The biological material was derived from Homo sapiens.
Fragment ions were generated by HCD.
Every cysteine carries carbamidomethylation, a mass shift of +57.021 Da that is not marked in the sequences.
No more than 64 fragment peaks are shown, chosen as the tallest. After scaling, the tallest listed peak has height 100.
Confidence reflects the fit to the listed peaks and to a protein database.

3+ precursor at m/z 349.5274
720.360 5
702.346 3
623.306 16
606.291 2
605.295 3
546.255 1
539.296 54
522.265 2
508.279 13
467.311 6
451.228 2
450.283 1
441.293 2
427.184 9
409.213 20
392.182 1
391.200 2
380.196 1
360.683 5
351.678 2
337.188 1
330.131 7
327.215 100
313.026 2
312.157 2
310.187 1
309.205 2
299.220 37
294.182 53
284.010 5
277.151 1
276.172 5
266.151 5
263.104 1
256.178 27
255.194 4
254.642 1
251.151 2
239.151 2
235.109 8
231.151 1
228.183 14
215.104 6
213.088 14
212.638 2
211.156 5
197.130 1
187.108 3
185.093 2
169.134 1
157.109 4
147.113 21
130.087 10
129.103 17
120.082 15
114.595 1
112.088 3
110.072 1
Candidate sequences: {"RVAPDVDFK": "99%"}
Chemical formula: C47H75N13O14; Intensity explained: 91%; Cleavages seen: 7 of 8; From protein: Aminoacylase-1 (ACY1, Q03154); Position in protein: 276-284; Species: Homo sapiens
Peaks accounted for:
720.360 5 "y6"
702.346 3 "y6-18"
623.306 16 "y5"
606.291 2 "?"
605.295 3 "y5-18"
546.255 1 "?"
539.296 54 "b5"
522.265 2 "b5-17"
508.279 13 "y4"
467.311 6 "?"
451.228 2 "?"
450.283 1 "?"
441.293 2 "?"
427.184 9 "PDVD internal"
409.213 20 "y3"
392.182 1 "y3-17"
391.200 2 "y3-18"
380.196 1 "?"
360.683 5 "y6^2+"
351.678 2 "y6-18^2+"
337.188 1 "?"
330.131 7 "DVD internal"
327.215 100 "b3"
313.026 2 "?"
312.157 2 "y5^2+"
310.187 1 "b3-17"
309.205 2 "b3-18"
299.220 37 "a3"
294.182 53 "y2"
284.010 5 "?"
277.151 1 "?"
276.172 5 "y2-18"
266.151 5 "?"
263.104 1 "DF internal"
256.178 27 "b2"
255.194 4 "?"
254.642 1 "y4^2+"
251.151 2 "?"
239.151 2 "b2-17"
235.109 8 "DF-28 internal"
231.151 1 "?"
228.183 14 "a2"
215.104 6 "DV internal"
213.088 14 "PD internal"
212.638 2 "b4^2+"
211.156 5 "?"
197.130 1 "?"
187.108 3 "DV-28 internal"
185.093 2 "PD-28 internal"
169.134 1 "?"
157.109 4 "?"
147.113 21 "y1"
130.087 10 "y1-17"
129.103 17 "y1-18"
120.082 15 "immonium F"
114.595 1 "?"
112.088 3 "immonium R-17"
110.072 1 "?"